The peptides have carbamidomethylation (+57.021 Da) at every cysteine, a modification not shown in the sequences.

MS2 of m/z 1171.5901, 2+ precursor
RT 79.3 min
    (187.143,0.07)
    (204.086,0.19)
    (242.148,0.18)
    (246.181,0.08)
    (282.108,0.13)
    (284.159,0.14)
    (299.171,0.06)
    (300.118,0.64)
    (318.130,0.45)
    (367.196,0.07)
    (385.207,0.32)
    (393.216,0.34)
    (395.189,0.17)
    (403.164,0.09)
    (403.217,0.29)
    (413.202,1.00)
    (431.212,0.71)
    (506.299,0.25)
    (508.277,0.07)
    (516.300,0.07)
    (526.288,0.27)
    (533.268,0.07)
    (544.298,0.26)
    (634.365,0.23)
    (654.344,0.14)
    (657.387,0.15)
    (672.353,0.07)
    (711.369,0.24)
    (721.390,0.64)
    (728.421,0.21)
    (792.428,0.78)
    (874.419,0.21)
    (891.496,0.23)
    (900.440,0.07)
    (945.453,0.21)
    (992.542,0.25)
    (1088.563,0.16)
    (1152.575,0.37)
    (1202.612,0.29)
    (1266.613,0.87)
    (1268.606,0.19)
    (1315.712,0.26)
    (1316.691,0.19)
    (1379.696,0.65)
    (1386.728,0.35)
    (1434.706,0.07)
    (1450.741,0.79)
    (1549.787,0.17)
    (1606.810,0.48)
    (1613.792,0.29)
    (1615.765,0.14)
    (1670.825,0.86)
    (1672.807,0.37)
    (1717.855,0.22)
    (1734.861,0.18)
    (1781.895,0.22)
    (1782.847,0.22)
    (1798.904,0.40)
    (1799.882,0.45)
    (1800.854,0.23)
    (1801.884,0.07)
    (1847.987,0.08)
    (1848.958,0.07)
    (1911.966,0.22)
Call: ESTIIQGYALNCTVASQLM(ox)VK
Match confidence: 0.99
Elemental formula: C100H168N26O34S2; Calculated mass: 2341.1658 Da; Intensity explained: 64%; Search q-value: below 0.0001; From protein: T-complex protein 1 subunit alpha (100115577, A0A7M7G490); Location: 210-230; Precursor neutral mass: 2341.166 Da
Annotation: 246.181: y2, 393.216: y3, 506.299: y4, 634.365: y5, 721.390: y6, 792.428: y7, 891.496: y8, 992.542: y9, 1152.575: y10, 1266.613: y11, 1379.696: y12, 1450.741: y13, 1613.792: y14, 1670.825: y15, 1911.966: y17, 318.130: b3, 431.212: b4, 544.298: b5, 672.353: b6, 1202.612: y11-64, 300.118: b3-18, 413.202: b4-18, 526.288: b5-18, 654.344: b6-18, 711.369: b7-18, 874.419: b8-18, 403.217: a4, 516.300: a5, 242.148: IQ internal, 299.171: IQG internal

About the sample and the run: The material is from Nasonia vitripennis. Proteins were digested with trypsin. The mass spectrometer was Q Exactive HF.